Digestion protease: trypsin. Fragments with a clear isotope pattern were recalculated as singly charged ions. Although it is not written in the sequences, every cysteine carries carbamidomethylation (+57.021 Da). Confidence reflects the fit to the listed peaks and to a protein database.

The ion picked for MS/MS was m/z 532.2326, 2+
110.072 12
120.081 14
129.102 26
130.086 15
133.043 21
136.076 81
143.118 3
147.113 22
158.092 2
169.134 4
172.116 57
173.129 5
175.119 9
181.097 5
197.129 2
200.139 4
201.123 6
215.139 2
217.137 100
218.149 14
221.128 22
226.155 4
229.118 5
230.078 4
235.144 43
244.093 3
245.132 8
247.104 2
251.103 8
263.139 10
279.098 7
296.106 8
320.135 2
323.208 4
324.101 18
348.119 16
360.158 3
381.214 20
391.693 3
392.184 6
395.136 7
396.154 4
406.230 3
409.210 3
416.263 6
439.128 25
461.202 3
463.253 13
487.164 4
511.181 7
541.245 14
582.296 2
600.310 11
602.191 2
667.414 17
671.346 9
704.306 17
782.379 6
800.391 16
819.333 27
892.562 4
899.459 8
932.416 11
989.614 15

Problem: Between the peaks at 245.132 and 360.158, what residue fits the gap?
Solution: Peak-to-peak difference 115.026; matches aspartate (D), residue mass 115.027.

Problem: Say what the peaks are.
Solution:
129.102,y(1)-H2O
130.086,y(1)-NH3
133.043,immonium C(cam)
136.076,immonium Y
147.113,y(1)
200.139,y(2)-H2O
201.123,y(2)-NH3
217.137,a(2)
218.149,y(2)
229.118,LD internal
245.132,b(2)
251.103,DY-CO internal
279.098,DY internal
296.106,YC-CO internal
324.101,YC internal
360.158,b(3)
381.214,y(3)
392.184,LDY internal
395.136,CYA internal
439.128,DYC internal
487.164,YCY internal
541.245,y(4)
602.191,DYCY internal
704.306,y(5)
819.333,y(6)
932.416,y(7)

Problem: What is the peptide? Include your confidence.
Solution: MLDYCYAK [near certain, 99%]

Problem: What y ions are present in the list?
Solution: y1, y2, y3, y4, y5, y6 and y7.

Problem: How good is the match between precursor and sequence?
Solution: Error in ppm: -0.7 (calculated m/z 532.2330).

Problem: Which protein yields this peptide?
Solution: Actin-like protein 6A (LOC118279756, A0A9R0F364, Spodoptera frugiperda), residues 111 to 118 (shared; other genes: 3).